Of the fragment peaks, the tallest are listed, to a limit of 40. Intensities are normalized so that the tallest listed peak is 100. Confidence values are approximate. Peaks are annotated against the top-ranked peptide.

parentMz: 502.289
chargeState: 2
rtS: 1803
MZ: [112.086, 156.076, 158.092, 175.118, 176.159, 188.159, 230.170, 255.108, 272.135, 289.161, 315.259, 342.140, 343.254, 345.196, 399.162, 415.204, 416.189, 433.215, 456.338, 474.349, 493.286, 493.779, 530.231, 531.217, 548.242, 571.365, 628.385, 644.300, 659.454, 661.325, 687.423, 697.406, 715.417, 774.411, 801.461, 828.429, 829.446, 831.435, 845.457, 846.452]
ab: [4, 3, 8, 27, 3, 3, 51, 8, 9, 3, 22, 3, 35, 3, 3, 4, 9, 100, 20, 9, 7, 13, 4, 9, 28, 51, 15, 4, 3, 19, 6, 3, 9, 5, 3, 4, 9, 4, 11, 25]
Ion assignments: y1 (175.118); y3 (289.161); y5 (433.215); y6 (548.242); y7 (661.325); b1 (343.254); b2 (456.338); b3 (571.365); b4 (628.385); b5 (715.417); y1-NH3 (158.092); y3-NH3 (272.135); y5-H2O (415.204); y5-NH3 (416.189); y6-H2O (530.231); y6-NH3 (531.217); y7-NH3 (644.300); b5-H2O (697.406); a1 (315.259); a5 (687.423); p-H2O++ (493.286); p-NH3++ (493.779); immonium R-NH3 (112.086); cleaved tag (230.170)
Candidate peptides:
1. [TMT6plex]-LLDGSGGR - likely
Precursor neutral mass: 1002.563 Da

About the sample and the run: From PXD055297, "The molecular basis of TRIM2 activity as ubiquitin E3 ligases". Species in the dataset: Homo sapiens and Mus musculus. Conditions of this sample: method: TMT isobaric labelling, high pH reversed-phase fractionation, nanoLC-MS/MS DDA; fraction: fraction 10. The protein sample was treated with trypsin for digestion. Dissociation method: HCD.